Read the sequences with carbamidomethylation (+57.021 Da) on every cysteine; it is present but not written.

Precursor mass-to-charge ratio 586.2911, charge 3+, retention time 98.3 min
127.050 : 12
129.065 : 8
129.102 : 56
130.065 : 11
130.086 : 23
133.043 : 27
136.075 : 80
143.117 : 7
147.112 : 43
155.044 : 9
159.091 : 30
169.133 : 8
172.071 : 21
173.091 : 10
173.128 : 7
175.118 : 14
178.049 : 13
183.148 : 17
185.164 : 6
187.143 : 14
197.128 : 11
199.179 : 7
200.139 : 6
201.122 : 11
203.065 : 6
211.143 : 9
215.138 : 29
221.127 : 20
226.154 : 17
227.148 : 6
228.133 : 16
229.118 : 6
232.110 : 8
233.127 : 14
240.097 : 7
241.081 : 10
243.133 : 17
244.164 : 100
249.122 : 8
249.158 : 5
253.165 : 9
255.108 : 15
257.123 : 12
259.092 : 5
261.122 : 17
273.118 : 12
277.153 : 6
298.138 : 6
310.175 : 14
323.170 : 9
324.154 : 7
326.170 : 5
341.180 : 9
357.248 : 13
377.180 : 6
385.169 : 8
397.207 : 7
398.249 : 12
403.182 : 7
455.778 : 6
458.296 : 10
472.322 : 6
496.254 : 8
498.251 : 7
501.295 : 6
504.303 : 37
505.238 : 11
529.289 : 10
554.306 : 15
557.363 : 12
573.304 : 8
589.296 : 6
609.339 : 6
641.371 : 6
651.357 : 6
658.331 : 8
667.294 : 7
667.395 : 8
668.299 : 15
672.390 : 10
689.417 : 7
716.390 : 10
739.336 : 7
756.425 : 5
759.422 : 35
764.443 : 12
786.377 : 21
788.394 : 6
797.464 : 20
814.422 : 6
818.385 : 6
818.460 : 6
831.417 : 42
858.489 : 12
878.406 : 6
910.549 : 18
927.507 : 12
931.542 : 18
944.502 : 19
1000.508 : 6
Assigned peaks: 147.112 = y1 +K; 244.164 = y2 +P; 357.248 = y3 +L; 458.296 = y4 +T; 557.363 = y5 +V; 672.390 = y6 +D; 759.422 = y7 +S; 858.489 = y8 +V; 249.122 = b2 +TF; 377.180 = b3 +Q; 505.238 = b4 +Q; 668.299 = b5 +Y; 739.336 = b6 +A; 129.102 = y1-18; 130.086 = y1-17; 226.154 = y2-18; 1000.508 = y9-18; 221.127 = a2; 403.182 = SDVT internal; 133.043 = imm. C(cam); 136.075 = imm. Y
Proposed sequence: TFQQYACVSDVTLPK (0.99)
Modifications: only the fixed ones
Precursor error: +0.7 ppm
Intensity explained: 37%
Organism: Sparus aurata
Neutral mass: 1755.851 Da
Stretches of unproven order: T1-F2
Further peaks fit a co-eluting peptide: YPLGVHFLPK, charge 2, m/z 585.84; its peaks: 261.122 = b2; 641.371 = y5; 797.464 = y7; 814.422 = b7; 910.549 = y8; 927.507 = b8

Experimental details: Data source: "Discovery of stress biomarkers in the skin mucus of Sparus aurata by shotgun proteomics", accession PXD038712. The sample is from Sparus aurata. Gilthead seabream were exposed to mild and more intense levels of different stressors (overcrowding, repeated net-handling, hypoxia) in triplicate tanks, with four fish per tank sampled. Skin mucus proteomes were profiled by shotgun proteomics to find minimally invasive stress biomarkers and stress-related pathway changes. Sample details: material: skin mucus; treatment: hypoxia. The digest was prepared with trypsin. Tandem mass spectra were obtained on Q Exactive.